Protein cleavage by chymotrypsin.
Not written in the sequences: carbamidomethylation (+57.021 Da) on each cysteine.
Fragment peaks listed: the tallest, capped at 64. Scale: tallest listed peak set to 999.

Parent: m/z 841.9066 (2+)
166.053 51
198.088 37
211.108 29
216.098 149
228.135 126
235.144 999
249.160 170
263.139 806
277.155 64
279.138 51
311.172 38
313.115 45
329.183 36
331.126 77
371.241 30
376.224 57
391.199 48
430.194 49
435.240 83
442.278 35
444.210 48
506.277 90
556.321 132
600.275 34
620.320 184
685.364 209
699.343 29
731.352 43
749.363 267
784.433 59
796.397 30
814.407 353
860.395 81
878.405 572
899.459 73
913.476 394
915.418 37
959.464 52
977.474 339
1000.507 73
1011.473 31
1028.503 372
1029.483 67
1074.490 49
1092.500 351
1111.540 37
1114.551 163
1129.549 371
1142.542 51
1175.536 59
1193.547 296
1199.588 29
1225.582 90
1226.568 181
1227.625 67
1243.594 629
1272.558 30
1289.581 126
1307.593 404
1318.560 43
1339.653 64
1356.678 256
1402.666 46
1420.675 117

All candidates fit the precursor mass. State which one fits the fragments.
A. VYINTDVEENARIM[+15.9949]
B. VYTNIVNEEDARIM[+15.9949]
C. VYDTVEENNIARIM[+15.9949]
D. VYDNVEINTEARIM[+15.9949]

A, i.e. VYINTDVEENARIM[+15.9949].

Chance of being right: 0.99
Peak labels: y1 at 166.05, y2 at 279.14, y3 at 435.24, y4 at 506.28, y5 at 620.32, y6 at 749.36, y7 at 878.41, y8 at 977.47, y9 at 1092.50, y10 at 1193.55, y11 at 1307.59, y12 at 1420.68, b2 at 263.14, b3 at 376.22, y3-CH4SO at 371.24, y4-CH4SO at 442.28, y5-CH4SO at 556.32, y6-CH4SO at 685.36, y6-H2O at 731.35, y7-CH4SO at 814.41, y7-H2O at 860.40, y8-CH4SO at 913.48, y8-H2O at 959.46, y9-CH4SO at 1028.50, y9-H2O at 1074.49, y10-CH4SO at 1129.55, y10-H2O at 1175.54, y11-CH4SO at 1243.59, y11-H2O at 1289.58, y12-CH4SO at 1356.68, y12-H2O at 1402.67, a2 at 235.14, NT-H2O internal at 198.09, NT internal at 216.10, IN internal at 228.14, YI-CO internal at 249.16, YI internal at 277.16, INT-H2O internal at 311.17, NTD-H2O internal at 313.12, INT internal at 329.18, NTD internal at 331.13, YIN internal at 391.20, NTDV internal at 430.19, INTD internal at 444.21